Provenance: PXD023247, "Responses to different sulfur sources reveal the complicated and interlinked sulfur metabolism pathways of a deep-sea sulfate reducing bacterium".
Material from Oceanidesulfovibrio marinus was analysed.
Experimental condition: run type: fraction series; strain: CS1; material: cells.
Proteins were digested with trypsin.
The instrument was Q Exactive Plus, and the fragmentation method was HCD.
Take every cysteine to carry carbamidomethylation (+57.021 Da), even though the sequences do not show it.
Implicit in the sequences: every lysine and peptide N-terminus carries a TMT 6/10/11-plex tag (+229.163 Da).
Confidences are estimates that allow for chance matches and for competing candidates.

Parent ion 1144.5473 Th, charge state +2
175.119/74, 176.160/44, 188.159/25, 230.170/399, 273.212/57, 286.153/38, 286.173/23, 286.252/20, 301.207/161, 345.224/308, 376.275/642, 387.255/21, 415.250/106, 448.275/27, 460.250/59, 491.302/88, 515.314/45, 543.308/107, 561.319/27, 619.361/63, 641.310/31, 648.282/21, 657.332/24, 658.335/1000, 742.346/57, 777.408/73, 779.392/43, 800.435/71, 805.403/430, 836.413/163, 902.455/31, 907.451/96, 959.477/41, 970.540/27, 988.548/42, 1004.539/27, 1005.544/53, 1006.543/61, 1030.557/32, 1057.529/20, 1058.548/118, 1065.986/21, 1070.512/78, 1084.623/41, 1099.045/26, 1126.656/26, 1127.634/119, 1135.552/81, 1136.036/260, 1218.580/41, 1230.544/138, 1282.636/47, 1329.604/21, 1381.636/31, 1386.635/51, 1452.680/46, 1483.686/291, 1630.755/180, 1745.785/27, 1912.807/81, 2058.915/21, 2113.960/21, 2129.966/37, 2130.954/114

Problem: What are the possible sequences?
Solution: ANQDFPGVCYAGCQDK
Confidence: near certain

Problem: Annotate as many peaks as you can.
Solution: 658.335 b4+; 376.275 y1+; 805.403 b5+; 230.170 cleaved tag; 1483.686 y11+; 1136.036 parent-NH3++; 1630.755 y12+; 836.413 y5+; 301.207 b1+; 1230.544 y8+; 1058.548 b8+; 543.308 b3+; 415.250 b2+; 907.451 y6+; 491.302 y2+; 1912.807 b15+; 1070.512 y7+; 777.408 a5+; 619.361 y3+; 742.346 y11++; 273.212 a1+; 1386.635 y10+; 1452.680 b11+; 515.314 a3+; 779.392 y4+; 1218.580 b9+; 959.477 b7+; 1030.557 a8+; 1381.636 b10+; 641.310 b4-NH3+; 902.455 b6+; 1745.785 y13+; 648.282 int. PGVCYA; 1329.604 y9+; 387.255 a2+

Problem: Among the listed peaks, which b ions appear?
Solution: b1, b2, b3, b4, b5, b6, b7, b8, b9, b10, b11 and b15.

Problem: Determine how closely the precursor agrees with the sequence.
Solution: Calc. m/z 1144.5456, error +1.4 ppm.

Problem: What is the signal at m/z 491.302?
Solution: The ion at m/z 491.302 is y2+, corresponding to the last 2 residues (DK), charge 1+.

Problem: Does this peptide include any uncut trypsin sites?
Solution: None present.